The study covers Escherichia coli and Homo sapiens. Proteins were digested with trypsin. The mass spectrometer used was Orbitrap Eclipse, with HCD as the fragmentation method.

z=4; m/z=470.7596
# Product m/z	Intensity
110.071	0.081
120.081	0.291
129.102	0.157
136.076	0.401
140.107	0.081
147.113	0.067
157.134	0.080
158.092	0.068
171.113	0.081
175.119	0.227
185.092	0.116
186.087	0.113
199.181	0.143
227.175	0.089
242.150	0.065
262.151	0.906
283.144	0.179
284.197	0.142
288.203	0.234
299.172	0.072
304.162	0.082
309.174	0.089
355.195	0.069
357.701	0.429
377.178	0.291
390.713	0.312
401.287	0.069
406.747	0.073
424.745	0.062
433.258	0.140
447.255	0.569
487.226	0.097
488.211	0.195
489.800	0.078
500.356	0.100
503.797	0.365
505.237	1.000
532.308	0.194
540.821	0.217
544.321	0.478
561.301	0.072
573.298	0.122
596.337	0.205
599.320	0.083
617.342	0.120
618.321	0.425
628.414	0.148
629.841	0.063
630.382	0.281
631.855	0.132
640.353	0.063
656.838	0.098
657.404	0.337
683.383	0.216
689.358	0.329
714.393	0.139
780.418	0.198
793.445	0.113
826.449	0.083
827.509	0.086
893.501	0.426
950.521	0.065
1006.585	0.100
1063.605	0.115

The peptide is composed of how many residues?
17 residues in total.

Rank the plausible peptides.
{"KLMHQAALLGQALQDSR": "99%"}

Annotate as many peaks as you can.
{"110.071": "imm H", "158.092": "y1-NH3", "171.113": "int LG", "175.119": "y1", "186.087": "int GQ", "199.181": "int LL-CO", "227.175": "int LL", "242.150": "int LQ", "262.151": "y2", "284.197": "int LLG", "299.172": "int LGQ", "355.195": "b6^2", "377.178": "y3", "390.713": "b7^2", "447.255": "b8^2", "487.226": "y4-H2O", "488.211": "y4-NH3", "503.797": "b9^2", "505.237": "y4", "532.308": "b10^2", "596.337": "b11^2", "618.321": "y5", "631.855": "b12^2", "689.358": "y6", "780.418": "b7", "893.501": "b8", "1006.585": "b9", "1063.605": "b10"}
Probable second peptide in the scan: RLSTPAGVQVILR, 3+, precursor 470.62. Ions: y2 288.203, y3 401.287, y4 500.356, y5 628.414, b7 683.383